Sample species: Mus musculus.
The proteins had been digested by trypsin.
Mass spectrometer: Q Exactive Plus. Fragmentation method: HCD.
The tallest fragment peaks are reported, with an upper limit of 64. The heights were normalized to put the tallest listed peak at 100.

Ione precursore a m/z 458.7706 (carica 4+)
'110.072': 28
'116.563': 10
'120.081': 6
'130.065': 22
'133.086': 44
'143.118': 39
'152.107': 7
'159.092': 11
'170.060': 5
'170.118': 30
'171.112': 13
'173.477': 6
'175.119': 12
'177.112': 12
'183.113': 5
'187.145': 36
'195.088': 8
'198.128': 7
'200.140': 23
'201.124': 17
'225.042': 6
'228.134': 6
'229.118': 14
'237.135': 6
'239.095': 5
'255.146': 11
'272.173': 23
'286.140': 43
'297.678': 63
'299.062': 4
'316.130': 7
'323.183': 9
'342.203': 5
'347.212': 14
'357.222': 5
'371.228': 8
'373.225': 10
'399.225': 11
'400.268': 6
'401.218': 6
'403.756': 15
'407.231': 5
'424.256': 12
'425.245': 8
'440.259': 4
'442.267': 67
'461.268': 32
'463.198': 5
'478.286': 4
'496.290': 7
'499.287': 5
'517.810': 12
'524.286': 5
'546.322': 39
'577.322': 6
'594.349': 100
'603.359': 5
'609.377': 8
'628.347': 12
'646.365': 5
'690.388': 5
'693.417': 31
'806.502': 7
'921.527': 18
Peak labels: 175.119: y1, 272.173: y2, 400.268: y3, 594.349: y5, 297.678: y5^2, 693.417: y6, 347.212: y6^2, 806.502: y7, 403.756: y7^2, 921.527: y8, 461.268: y8^2, 517.810: y9^2, 546.322: y10^2, 228.134: b2, 442.267: b3, 628.347: b4, 255.146: y2-NH3, 440.259: y4-NH3, 577.322: y5-NH3, 424.256: b3-H2O, 425.245: b3-NH3, 200.140: a2, 143.118: internal IG-CO, 171.112: internal IG, 195.088: internal HG, 201.124: internal LD-CO, 229.118: internal LD, 237.135: internal VH, 286.140: internal GLD, 323.183: internal HGK, 342.203: internal LDL, 373.225: internal K(+86.04)W-CO, 399.225: internal IGLD, 401.218: internal K(+86.04)W, 110.072: H immonium, 159.092: W immonium
Plausible peptides:
* NLK(+86.04)WIGLDLVHGKPR: very likely
Modifications: hydroxyisobutyrylation on K3
Elemental formula: C85H138N24O21
Monoisotopic mass: 1831.0468 Da
Error: +3.5 ppm
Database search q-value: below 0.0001
Protein's organism: Mus musculus
Observed mass: 1831.053 Da